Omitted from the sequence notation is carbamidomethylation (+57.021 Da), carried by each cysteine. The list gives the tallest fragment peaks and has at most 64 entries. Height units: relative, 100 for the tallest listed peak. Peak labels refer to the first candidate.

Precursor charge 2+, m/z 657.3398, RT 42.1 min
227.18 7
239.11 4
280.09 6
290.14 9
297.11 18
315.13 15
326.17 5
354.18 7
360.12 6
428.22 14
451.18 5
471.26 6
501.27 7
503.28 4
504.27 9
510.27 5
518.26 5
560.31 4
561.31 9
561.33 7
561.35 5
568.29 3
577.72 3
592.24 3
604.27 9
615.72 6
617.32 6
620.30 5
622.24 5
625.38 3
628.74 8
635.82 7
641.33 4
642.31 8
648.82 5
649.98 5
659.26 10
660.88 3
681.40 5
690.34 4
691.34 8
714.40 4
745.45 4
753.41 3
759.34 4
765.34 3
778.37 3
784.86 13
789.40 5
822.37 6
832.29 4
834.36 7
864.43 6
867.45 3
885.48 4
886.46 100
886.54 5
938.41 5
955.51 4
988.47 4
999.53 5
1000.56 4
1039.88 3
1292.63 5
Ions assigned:
290.14 → y2 +N[+0.9840]R
504.27 → y4 +TI
561.31 → y5 +G
690.34 → y6 +E
789.40 → y7 +V
886.46 → y8 +P
999.53 → y9 +L
315.13 → b3 +EGQ
428.22 → b4 +L
297.11 → b3-H2O
648.82 → p-NH3++
326.17 → PVE internal
Shortlist:
1. EGQLPVEGTIN[+0.9840]R	near certain, 98%
Chemical formula: C55H92N16O21
Theoretical neutral mass: 1312.6623 Da
Precursor error: +2.1 ppm
Matched intensity: 42%
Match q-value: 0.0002
Observed mass: 1312.665 Da

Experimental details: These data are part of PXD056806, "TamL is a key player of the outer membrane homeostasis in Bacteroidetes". Species sampled: Flavobacterium johnsoniae. The sample: medium: CYE medium. Protein cleavage by trypsin. Analysis was carried out on timsTOF Pro.